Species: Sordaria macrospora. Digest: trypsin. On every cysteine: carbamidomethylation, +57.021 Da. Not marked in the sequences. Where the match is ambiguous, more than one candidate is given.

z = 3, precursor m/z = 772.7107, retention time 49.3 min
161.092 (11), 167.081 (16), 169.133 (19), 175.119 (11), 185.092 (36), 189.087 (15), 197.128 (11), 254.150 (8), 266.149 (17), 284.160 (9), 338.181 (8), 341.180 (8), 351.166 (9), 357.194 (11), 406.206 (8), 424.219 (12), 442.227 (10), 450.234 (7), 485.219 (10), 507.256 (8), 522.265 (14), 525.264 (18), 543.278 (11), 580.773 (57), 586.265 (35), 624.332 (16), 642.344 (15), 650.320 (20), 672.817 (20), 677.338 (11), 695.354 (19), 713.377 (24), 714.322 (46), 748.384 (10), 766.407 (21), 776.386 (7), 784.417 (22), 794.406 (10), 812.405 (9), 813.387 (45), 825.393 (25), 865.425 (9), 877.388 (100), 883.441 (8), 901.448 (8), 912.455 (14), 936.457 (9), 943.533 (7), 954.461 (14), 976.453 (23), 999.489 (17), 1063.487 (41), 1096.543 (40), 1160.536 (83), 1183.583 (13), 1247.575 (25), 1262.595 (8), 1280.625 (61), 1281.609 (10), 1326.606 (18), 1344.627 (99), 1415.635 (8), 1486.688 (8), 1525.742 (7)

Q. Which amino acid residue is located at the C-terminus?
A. Arginine (R)

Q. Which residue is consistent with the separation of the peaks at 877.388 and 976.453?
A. Gap: 99.065 | Match: valine (V) | Residue mass: 99.068

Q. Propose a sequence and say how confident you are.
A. {"STPVGSTTVAAPSPSVYQTM[+15.9949]YR": "98%"}

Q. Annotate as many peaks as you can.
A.
- a(2), 161.092
- int PS-H2O, 167.081
- int PV-CO, 169.133
- y(1), 175.119
- int PS, 185.092
- b(2), 189.087
- int PV, 197.128
- int PVG, 254.150
- int PSV-H2O, 266.149
- int PSV, 284.160
- y(2), 338.181
- int PVGS, 341.180
- b(5)-H2O, 424.219
- b(5), 442.227
- y(3), 485.219
- y(4)-CH4SO, 522.265
- int PVGSTT, 543.278
- y(9)^2, 580.773
- y(4), 586.265
- y(5)-CH4SO, 650.320
- y(11)^2, 672.817
- y(5), 714.322
- b(9)-H2O, 812.405
- y(6)-CH4SO, 813.387
- y(6), 877.388
- b(10)-H2O, 883.441
- b(10), 901.448
- y(7)-CH4SO, 912.455
- y(7), 976.453
- y(8)-CH4SO, 999.489
- y(8), 1063.487
- y(9)-CH4SO, 1096.543
- y(9), 1160.536
- y(10), 1247.575
- y(11)-CH4SO, 1280.625
- y(11)-H2O, 1326.606
- y(11), 1344.627
- y(13), 1486.688